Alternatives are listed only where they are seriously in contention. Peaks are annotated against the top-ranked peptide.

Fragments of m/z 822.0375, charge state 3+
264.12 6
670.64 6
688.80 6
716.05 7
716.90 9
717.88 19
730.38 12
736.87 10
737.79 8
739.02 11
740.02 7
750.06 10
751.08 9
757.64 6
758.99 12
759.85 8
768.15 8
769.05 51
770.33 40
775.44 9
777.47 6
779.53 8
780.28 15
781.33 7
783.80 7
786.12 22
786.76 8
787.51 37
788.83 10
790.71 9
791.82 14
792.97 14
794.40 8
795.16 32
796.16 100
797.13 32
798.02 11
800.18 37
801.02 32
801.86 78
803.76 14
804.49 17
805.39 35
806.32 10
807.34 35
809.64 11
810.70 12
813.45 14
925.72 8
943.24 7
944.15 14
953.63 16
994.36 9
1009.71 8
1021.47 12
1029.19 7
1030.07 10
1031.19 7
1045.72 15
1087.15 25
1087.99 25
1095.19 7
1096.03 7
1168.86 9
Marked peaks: 779.53 is y6 | 1009.71 is y8 +DD | 943.24 is y15²⁺ | 994.36 is y16²⁺ +T | 1087.15 is y18²⁺ +DA | 1168.86 is y19²⁺ +Y | 786.12 is b13²⁺ | 1021.47 is b17²⁺ | 264.12 is a2
Call: (+57.02)-AYDATTHFETTC(+57.02)DDIKDIYK
Certainty: 30%
Could also be: something else 70%
Neutral mass: 2463.091 Da

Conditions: The enzyme used for digestion was trypsin. The method of fragmentation was CID. Fragment tolerance: 0.5 m/z.